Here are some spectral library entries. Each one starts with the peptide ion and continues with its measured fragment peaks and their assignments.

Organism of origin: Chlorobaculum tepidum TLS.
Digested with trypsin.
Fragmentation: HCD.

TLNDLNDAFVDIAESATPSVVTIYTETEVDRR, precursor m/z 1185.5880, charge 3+
- 187.144/93 a(2)
- 215.139/36 b(2)
- 230.077/27 int ND
- 313.209/22 y(2)-H2O
- 331.220/72 y(2)
- 343.161/40 int LND
- 444.208/41 b(4)
- 545.315/13 y(4)
- 557.294/15 b(5)
- 584.783/14 y(9)^2
- 691.847/26 y(11)^2
- 741.740/12
- 775.407/17 y(6)
- 882.960/40 y(15)^2
- 933.482/24 y(16)^2
- 968.995/17 y(17)^2
- 1003.020/17
- 1012.520/43 y(18)^2
- 1068.523/14 y(19)-NH3^2
- 1077.042/17 y(19)^2
- 1077.542/27 y(19)^2 isotope
- 1103.547/13
- 1112.558/78 y(20)^2
- 1151.540/14 y(9)-NH3
- 1169.100/85 y(21)^2
- 1218.101/14 y(22)-NH3^2
- 1226.613/100 y(22)^2
- 1267.139/15 y(23)-H2O^2
- 1276.148/83 y(23)^2
- 1341.176/13 y(24)-NH3^2
- 1349.682/54 y(24)^2
- 1385.199/44 y(25)^2
- 1434.696/18
- 1442.709/29 y(26)^2
- 1499.734/60 y(27)^2
- 1556.280/16 y(28)^2
- 1614.282/19
- 1671.318/22
- 1747.885/24 y(15)-NH3
- 1764.929/14
Match probability: 0.99

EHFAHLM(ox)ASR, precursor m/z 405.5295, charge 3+
- 187.144/27
- 199.107/13
- 209.103/17
- 215.139/9
- 221.103/64
- 225.098/9
- 227.102/44
- 233.121/15
- 246.181/14
- 249.098/56 b(2)-H2O
- 250.082/13
- 251.151/9
- 267.109/11 b(2)
- 273.134/16
- 274.187/18
- 288.637/33
- 301.129/50
- 333.188/37 y(3)
- 338.160/12
- 340.186/27
- 356.172/22 int HFA
- 359.265/12
- 365.686/30 y(6)^2
- 385.256/16
- 396.167/19 b(3)-H2O
- 412.161/52
- 414.176/9 b(3)
- 416.225/100 y(4)-CH4SO
- 430.172/28
- 444.293/15
- 467.205/19 b(4)-H2O
- 480.223/21 y(4)
- 501.209/21
- 518.235/14
- 529.310/42 y(5)-CH4SO
- 571.320/19
- 585.362/25
- 593.310/20 y(5)
- 604.263/13 b(5)-H2O
- 666.369/16 y(6)-CH4SO
Match probability: 0.99

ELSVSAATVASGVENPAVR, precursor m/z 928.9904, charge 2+
- 187.107/6 int SV
- 197.128/5
- 215.139/10 a(2)
- 225.123/10 b(2)-H2O
- 232.666/5
- 243.133/7 b(2)
- 256.979/5
- 294.145/18
- 312.155/24 b(3)-H2O
- 322.259/5
- 330.167/13 b(3)
- 411.224/11 b(4)-H2O
- 425.252/11 y(4)-NH3
- 428.804/7
- 442.277/21 y(4)
- 452.214/7
- 456.209/8
- 479.411/5
- 556.319/21 y(5)
- 568.299/6
- 569.290/7 b(6)-H2O
- 618.331/8
- 682.549/6
- 685.363/13 y(6)
- 698.376/6
- 723.364/9
- 841.453/31 y(8)
- 864.512/27
- 999.521/100 y(10)
- 1001.977/6
- 1098.590/49 y(11)
- 1199.637/57 y(12)
- 1252.663/10 y(13)-H2O
- 1270.674/43 y(13)
- 1341.710/31 y(14)
- 1410.747/8
- 1428.744/44 y(15)
Match probability: 0.99

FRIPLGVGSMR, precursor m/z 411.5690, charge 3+
- 183.113/8
- 183.149/18 int IP-CO
- 200.139/5
- 201.123/19
- 211.145/9 int IP
- 212.103/16
- 228.135/5
- 237.134/7
- 243.662/5
- 245.128/6
- 254.161/6
- 255.145/7
- 257.660/5 b(4)^2
- 272.172/7
- 287.150/25 b(2)-NH3
- 289.132/11 y(2)-NH3
- 304.177/36 b(2)
- 306.160/8 y(2)
- 316.177/5
- 326.146/8
- 327.078/7
- 351.214/11
- 376.165/5 y(3)-NH3
- 389.266/16 a(3)
- 393.191/9 y(3)
- 417.261/72 b(3)
- 432.203/8 y(4)-H2O
- 433.188/9 y(4)-NH3
- 446.267/9
- 450.213/100 y(4)
- 474.282/5
- 502.809/8
- 549.281/10 y(5)
- 573.353/5
- 599.403/18
- 606.303/51 y(6)
- 656.424/20 a(6)
- 684.419/56 b(6)
- 755.498/5
- 1002.597/6
Match probability: 0.99